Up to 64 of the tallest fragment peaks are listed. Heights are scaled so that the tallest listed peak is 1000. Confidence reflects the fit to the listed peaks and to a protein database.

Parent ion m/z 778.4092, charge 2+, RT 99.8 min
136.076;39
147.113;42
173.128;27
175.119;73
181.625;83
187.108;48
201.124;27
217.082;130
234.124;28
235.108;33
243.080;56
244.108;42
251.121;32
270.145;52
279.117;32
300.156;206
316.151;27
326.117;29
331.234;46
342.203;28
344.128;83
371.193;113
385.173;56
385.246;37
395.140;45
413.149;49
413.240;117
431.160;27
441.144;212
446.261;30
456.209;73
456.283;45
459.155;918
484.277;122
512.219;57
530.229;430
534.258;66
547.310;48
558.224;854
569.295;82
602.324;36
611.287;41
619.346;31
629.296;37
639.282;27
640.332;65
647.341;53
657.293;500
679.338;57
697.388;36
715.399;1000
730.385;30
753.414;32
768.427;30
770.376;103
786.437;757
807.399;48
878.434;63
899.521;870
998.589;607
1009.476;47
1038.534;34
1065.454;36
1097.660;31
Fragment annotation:
ion	m/z
y1	147.113
y3	331.234
y4	446.261
y5	547.310
y7	715.399
y8	786.437
y9	899.521
y10	998.589
y11	1097.660
b2	243.080
b3	344.128
b4	459.155
b5	558.224
b6	657.293
b7	770.376
y7-H2O	697.388
y8-H2O	768.427
b3-H2O	326.117
b4-H2O	441.144
b6-H2O	639.282
a4	431.160
a5	530.229
a6	629.296
int(TD)	217.082
int(PAT)	270.145
int(DAL)	300.156
int(TDV)	316.151
int(PATD)	385.173
int(PATDA)	456.209
int(PATDAL)	569.295
Peptide: [-17.0265]-QMTDVVLAPATDALK, 0.99
Precursor error: +4.8 ppm; Neutral mass: 1554.804 Da; Residues the ladder does not order: Q1-M2, P9-A10, A13-L14
Probably co-isolated: GWETDGPPAVLSIMAQSTSTQR (3+), giving y1 175.119, b2 244.108, y6 679.338, y7 807.399, y8 878.434, y9 1009.476

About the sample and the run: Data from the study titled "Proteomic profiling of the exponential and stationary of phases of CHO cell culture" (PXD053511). The sample analysed here came from Cricetulus griseus. Conditions of this sample: strain: CHO-K1GS (non-antibody producing); material: cell pellet; medium: CD FortiCHO with 4 mM L-glutamine; treatment: cycloheximide before harvest; dose: 100 µg/ml for 5 min; time: 96 h (exponential phase). Protease: trypsin. The fragmentation method was HCD, and the measurements were made on Orbitrap Eclipse.